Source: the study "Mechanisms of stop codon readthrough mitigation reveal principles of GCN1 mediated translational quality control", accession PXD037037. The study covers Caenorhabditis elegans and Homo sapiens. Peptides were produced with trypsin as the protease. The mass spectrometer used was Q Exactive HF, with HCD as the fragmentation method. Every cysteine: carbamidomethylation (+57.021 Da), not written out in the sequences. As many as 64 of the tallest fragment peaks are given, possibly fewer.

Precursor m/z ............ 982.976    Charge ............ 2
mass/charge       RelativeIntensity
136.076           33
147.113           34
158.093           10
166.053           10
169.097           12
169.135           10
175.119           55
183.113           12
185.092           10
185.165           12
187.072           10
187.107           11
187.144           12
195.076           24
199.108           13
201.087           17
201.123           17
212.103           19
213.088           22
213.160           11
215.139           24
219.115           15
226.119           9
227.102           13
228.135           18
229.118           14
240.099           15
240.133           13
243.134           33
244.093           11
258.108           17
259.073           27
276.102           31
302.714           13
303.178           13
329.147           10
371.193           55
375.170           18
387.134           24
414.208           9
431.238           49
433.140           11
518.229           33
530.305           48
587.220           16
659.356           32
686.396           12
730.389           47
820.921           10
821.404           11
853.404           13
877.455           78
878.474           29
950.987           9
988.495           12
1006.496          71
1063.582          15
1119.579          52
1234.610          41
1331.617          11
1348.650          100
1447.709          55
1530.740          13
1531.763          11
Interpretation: IEQM[+15.9949]VNDLEFAEVQQR
Confidence: 0.99
Formula: C83H133N23O30S | Calculated mass: 1963.9309 Da | Share of listed intensity explained: 64% | Bonds covered: 13 of 15 | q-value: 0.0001 | Species: Caenorhabditis elegans
Ions assigned: 158.093 [y1-NH3], 175.119 [y1], 201.087 [int(AE)], 201.123 [int(DL-CO)], 215.139 [a2], 228.135 [int(VQ)], 229.118 [int(DL)], 240.099 [int(EQ-H2O)], 243.134 [b2], 258.108 [int(EQ)], 276.102 [int(QM[+15.9949])], 303.178 [y2], 329.147 [int(VND)], 371.193 [b3], 375.170 [int(QM[+15.9949]V)], 414.208 [y3-NH3], 431.238 [y3], 518.229 [b4], 530.305 [y4], 730.389 [y6], 853.404 [y14-NH3^2+], 877.455 [y7], 988.495 [y8-H2O], 1006.496 [y8], 1119.579 [y9], 1234.610 [y10], 1331.617 [y11-NH3], 1348.650 [y11], 1447.709 [y12]